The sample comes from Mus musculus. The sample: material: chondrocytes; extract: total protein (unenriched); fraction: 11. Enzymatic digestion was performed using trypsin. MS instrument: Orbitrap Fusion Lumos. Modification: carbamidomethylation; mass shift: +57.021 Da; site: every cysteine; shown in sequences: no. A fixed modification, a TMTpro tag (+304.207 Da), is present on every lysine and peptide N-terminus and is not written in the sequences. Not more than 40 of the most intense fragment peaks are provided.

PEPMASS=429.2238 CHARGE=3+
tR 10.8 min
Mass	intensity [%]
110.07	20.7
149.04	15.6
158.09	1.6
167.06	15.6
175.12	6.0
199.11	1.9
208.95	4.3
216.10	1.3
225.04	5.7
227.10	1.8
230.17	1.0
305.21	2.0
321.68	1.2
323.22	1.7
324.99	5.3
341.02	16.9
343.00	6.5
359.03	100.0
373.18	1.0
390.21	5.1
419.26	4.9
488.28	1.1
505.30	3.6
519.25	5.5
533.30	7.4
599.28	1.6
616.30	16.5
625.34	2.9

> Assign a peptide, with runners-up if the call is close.
NNHPESQR
Confidence: 99%

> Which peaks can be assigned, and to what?
110.07 immonium H, 158.09 y1-17, 175.12 y1, 305.21 cleaved tag, 373.18 y3-17, 390.21 y3, 419.26 b1, 505.30 a2, 519.25 y4, 533.30 b2, 599.28 y5-17, 616.30 y5